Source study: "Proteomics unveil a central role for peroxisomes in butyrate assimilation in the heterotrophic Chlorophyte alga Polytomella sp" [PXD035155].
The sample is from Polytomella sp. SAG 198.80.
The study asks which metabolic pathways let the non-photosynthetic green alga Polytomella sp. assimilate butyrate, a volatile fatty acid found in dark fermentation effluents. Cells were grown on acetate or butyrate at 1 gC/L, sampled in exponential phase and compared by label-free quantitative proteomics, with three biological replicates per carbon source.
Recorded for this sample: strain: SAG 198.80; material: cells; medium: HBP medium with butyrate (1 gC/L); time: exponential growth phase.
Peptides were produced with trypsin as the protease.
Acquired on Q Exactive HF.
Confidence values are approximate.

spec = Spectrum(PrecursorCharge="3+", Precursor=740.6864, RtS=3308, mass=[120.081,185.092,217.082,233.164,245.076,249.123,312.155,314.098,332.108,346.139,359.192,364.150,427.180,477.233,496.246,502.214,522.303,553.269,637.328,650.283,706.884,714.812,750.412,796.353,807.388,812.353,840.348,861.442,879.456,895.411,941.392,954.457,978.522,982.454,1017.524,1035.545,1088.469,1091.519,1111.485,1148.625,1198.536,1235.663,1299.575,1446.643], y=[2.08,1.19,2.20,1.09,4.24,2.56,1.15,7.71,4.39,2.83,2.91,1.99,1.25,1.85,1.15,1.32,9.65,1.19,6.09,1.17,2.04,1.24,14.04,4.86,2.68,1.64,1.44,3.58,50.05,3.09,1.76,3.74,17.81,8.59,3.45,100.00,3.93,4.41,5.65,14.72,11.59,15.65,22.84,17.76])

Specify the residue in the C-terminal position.
It is lysine (K).

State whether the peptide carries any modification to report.
Yes. The peptide carries the following: acetylation on the N-terminus.

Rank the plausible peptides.
[Acetyl]-AALDTFLFTSESVNEGHPDK
Match probability: 0.99

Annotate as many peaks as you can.
immonium F at 120.081, b2 at 185.092, DTF-H2O internal at 346.139, y3 at 359.192, DTF internal at 364.150, LDTF internal at 477.233, y4 at 496.246, y5 at 553.269, y12²⁺ at 650.283, y13-H2O²⁺ at 714.812, y7 at 796.353, y8 at 895.411, y9 at 982.454, b10-H2O at 1091.519, y10 at 1111.485, y11 at 1198.536, y12 at 1299.575, y13 at 1446.643